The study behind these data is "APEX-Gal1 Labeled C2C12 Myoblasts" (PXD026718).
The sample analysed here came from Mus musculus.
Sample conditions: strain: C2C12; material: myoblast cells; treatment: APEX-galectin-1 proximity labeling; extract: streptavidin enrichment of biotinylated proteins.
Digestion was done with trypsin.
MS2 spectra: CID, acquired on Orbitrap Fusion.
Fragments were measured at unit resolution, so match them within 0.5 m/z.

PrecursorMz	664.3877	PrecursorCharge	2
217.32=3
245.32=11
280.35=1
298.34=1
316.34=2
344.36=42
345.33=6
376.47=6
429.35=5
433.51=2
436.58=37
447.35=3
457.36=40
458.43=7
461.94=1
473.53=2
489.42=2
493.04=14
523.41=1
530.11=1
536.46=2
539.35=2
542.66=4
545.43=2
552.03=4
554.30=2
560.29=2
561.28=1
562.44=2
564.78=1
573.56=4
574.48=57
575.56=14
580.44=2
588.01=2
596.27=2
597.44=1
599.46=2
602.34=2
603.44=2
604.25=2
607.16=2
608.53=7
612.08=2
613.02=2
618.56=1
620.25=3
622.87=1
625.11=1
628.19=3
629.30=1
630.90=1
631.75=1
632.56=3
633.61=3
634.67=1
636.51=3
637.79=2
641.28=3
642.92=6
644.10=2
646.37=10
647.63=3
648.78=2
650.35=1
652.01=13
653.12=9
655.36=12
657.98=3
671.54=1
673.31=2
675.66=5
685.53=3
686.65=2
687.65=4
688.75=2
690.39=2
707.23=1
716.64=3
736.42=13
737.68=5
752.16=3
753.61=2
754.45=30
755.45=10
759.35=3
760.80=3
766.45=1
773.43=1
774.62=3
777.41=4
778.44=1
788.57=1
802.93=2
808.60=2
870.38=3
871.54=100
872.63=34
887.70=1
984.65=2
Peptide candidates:
* DEVIPSLPTK(tmt): 0.99
Molecular formula: C57[13C]4H103N12[15N]O19
Bonds covered: 7 of 9
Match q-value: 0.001
Protein: Mimecan (Ogn, Q62000)
Taxon: Mus musculus
Neutral mass: 1326.761 Da
Order taken from the database: D1-E2, P8-T9
What each peak is:
- 217.32: a2+
- 245.32: b2+
- 316.34: a3+
- 344.36: b3+
- 376.47: y1+
- 429.35: a4+
- 436.58: y6++
- 457.36: b4+
- 458.43: b4+ iso1
- 493.04: y7++
- 574.48: y3+
- 575.56: y3+ iso1
- 655.36: parent-H2O++
- 687.65: y4+
- 688.75: y4+ iso1
- 736.42: b7-H2O+
- 754.45: b7+
- 755.45: b7+ iso1
- 774.62: y5+
- 871.54: y6+
- 872.63: y6+ iso1
- 984.65: y7+